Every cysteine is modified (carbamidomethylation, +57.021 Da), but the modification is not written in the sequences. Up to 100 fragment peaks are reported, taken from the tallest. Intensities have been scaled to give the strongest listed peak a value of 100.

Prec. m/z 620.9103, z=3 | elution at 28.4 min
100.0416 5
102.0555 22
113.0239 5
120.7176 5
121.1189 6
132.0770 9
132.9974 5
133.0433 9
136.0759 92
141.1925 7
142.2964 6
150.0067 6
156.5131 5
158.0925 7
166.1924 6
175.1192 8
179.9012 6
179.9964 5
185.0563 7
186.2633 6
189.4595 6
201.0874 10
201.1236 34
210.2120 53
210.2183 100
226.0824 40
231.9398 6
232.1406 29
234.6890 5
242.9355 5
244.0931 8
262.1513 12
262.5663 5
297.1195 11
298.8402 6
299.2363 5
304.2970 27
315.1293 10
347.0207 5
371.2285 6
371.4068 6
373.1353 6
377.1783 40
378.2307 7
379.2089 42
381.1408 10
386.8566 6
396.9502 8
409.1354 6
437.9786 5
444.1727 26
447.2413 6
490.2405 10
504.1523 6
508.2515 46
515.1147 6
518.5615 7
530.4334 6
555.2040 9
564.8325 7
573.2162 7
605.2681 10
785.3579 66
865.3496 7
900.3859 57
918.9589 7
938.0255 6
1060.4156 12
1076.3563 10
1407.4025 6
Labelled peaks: y1 175.1192, y2 232.1406, y3 379.2089, y4 508.2515, y6 785.3579, y7 900.3859, y8 1060.4156, b2 244.0931, b3 315.1293, b4 444.1727, b5 573.2162, b9 1076.3563, y1-NH3 158.0925, y4-H2O 490.2405, y5-NH3 605.2681, b2-H2O 226.0824, b3-H2O 297.1195, b5-H2O 555.2040, a1 102.0555, int. AE 201.0874, int. EEN 373.1353, int. NNCD 504.1523, imm. C(cam) 133.0433, imm. Y 136.0759
Sequence: ENAEENNCDYNEFGR (99%)
Chemical formula: C74H105N23O32S
Calculated monoisotopic mass: 1859.7017 Da
Mass error: +4.0 ppm
Explained intensity: 52%

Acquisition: The sample comes from Homo sapiens. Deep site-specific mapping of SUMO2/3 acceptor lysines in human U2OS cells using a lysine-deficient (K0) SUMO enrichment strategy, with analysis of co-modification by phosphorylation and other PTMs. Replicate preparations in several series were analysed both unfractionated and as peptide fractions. The sample: strain: U2OS; material: cells; method: Q Exactive HF; fraction: F0. Enzyme: trypsin. These are HCD spectra.